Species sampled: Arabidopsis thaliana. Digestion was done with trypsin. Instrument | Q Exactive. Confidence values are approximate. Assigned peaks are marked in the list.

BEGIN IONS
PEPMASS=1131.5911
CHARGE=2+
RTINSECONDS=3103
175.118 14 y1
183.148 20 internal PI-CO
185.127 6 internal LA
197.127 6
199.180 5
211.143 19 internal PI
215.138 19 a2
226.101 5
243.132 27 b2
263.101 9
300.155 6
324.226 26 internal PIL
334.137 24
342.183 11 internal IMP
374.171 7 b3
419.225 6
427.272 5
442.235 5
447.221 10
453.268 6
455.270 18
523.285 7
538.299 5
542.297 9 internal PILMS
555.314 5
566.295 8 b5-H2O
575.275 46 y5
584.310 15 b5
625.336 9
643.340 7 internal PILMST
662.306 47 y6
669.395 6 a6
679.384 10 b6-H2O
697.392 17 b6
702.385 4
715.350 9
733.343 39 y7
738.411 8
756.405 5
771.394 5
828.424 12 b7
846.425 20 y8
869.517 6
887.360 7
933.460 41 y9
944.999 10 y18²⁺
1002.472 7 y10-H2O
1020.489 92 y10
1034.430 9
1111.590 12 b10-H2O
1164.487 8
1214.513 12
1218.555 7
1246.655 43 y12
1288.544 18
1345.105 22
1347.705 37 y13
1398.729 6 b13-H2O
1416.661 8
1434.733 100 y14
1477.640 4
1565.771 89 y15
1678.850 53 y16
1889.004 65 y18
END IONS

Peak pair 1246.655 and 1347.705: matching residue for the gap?
The residue mass of threonine (T) is 101.048, which matches the gap of 101.050.

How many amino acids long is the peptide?
A total of 21 residues.

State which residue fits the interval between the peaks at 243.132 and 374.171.
Subtraction gives 131.039, which matches the residue mass of methionine (M) (131.040).

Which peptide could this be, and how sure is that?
{"EIMPILMSTLISSLASPSSER": "very strong, 99%"}

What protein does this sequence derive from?
Protein ILITYHIA (ILA, F4I893), residues 1949 to 1969 (other genes whose proteins hold it: 4).